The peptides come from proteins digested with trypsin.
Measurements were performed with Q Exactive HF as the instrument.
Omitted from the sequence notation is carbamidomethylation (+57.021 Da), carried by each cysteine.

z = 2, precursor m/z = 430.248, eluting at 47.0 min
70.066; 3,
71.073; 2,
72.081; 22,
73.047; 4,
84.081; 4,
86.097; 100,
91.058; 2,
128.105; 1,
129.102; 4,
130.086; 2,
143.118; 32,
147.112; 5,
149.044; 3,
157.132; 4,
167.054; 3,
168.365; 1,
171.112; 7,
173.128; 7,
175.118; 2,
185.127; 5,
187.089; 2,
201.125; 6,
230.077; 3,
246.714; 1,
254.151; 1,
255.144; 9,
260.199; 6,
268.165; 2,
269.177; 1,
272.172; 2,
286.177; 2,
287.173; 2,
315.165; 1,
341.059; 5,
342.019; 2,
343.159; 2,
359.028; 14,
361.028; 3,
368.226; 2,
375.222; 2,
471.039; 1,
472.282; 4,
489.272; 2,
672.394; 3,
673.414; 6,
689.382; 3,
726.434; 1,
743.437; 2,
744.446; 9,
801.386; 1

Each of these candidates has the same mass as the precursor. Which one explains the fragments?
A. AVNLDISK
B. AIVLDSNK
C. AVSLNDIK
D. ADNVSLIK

C
For the b and y ions, the match counts are 3 for A, 2 for B, 6 for C and 3 for D.

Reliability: highly likely, 95%
Peak identities:
147.112,y1+
260.199,y2+
375.222,y3+
489.272,y4+
689.382,y6+
171.112,b2+
129.102,y1-H2O+
130.086,y1-NH3+
143.118,a2+
230.077,internal-ND
315.165,internal-SLN
343.159,internal-LND
72.081,immonium V
84.081,immonium K-NH3
86.097,immonium L/I